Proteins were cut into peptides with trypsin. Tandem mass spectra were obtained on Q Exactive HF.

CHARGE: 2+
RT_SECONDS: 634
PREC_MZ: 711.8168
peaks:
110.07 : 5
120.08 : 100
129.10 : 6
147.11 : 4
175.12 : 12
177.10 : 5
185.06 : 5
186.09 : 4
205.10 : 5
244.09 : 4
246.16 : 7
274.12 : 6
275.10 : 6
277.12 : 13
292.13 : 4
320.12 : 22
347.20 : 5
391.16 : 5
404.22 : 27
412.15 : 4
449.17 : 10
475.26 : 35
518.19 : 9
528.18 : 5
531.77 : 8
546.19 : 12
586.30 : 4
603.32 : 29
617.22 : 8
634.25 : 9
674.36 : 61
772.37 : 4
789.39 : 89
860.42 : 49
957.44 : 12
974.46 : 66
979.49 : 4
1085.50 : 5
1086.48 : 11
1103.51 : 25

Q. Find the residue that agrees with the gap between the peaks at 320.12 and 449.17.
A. The gap is 129.05, which matches glutamate (E), residue mass 129.04.

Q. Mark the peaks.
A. 120.08 is immonium F; 175.12 is y1; 177.10 is GF-CO internal; 186.09 is NA internal; 205.10 is GF internal; 244.09 is EN internal; 246.16 is y2; 277.12 is FE internal; 292.13 is a3; 320.12 is b3; 347.20 is y3; 391.16 is FEN internal; 404.22 is y4; 449.17 is b4; 475.26 is y5; 546.19 is b5-NH3; 586.30 is y6-NH3; 603.32 is y6; 617.22 is b6-NH3; 634.25 is b6; 674.36 is y7; 789.39 is y8; 860.42 is y9; 957.44 is y10-NH3; 974.46 is y10; 1085.50 is y11-H2O; 1086.48 is y11-NH3; 1103.51 is y11

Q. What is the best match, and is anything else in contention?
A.
1) DGFENAN(+0.98)AQAGTAR - confident, 99%